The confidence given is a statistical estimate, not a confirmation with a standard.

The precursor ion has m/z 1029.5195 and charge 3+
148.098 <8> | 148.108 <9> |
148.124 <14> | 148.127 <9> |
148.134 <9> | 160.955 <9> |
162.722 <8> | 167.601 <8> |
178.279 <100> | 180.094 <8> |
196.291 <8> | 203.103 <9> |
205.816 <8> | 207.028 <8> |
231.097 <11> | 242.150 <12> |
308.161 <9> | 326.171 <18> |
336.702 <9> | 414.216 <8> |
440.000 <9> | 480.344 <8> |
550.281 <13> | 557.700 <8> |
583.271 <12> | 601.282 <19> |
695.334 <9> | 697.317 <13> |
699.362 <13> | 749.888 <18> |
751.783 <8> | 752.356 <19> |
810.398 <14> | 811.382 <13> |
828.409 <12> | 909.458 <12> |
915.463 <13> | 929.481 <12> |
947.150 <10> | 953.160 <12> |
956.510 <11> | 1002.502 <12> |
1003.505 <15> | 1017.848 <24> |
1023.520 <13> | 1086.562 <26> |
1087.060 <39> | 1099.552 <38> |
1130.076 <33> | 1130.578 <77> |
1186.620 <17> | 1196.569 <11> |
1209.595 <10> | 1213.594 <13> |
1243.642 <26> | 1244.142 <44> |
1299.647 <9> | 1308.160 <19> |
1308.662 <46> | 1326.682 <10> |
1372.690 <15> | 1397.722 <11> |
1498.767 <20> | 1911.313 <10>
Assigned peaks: 695.334 (y6) | 752.356 (y7 +G) | 1002.502 (y9 +HI) | 1099.552 (y10 +P) | 550.281 (y10++) | 1213.594 (y11 +N) | 1326.682 (y12 +L) | 1397.722 (y13 +A) | 699.362 (y13++) | 1498.767 (y14 +T) | 749.888 (y14++) | 929.481 (y17++ +M(+15.99)LV) | 1086.562 (y20++ +NSL) | 1130.076 (y21++ +S) | 1186.620 (y22++ +L) | 1243.642 (y23++ +N) | 1308.160 (y24++ +E) | 231.097 (b2 +ET) | 601.282 (b5 +IQE) | 828.409 (b7 +NL) | 1196.569 (y11-NH3) | 1308.662 (y12-H2O) | 1299.647 (y24-NH3++) | 326.171 (b3-H2O) | 583.271 (b5-H2O) | 697.317 (b6-H2O) | 810.398 (b7-H2O) | 811.382 (b7-NH3) | 203.103 (a2) | 1023.520 (parent-H2O+++) | 242.150 (IQ internal) | 1003.505 (y9 iso1) | 1087.060 (y20++ iso1) | 1130.578 (y21++ iso1) | 1244.142 (y23++ iso1)
Proposed peptide: ETIQENLSNSLM(+15.99)LVTALNPHIGYENAAK
Conf.: 0.99
PTMs: oxidation on M12
Monoisotopic mass: 3085.5390 Da
Error: -0.8 ppm
Matched intensity: 65%
Bonds covered: 15 of 27
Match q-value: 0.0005
Protein match: Fumarate hydratase class II (fumC, P07343)
Residues: 394-421
Neutral mass: 3085.537 Da
Order not shown by the fragments: E1-T2, I3-Q4, N9-L11, M12-V14, H20-I21, Y23-K28

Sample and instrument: The sample under study is from Bacillus subtilis subsp. subtilis str. 168. Sample details: strain: 168; material: cells, soluble proteome; treatment: in-cell crosslinking with DSSO; extract: crosslinked peptides enriched by cation exchange and size exclusion chromatography. The proteins were cleaved with trypsin. Spectrometer: Orbitrap Fusion Lumos.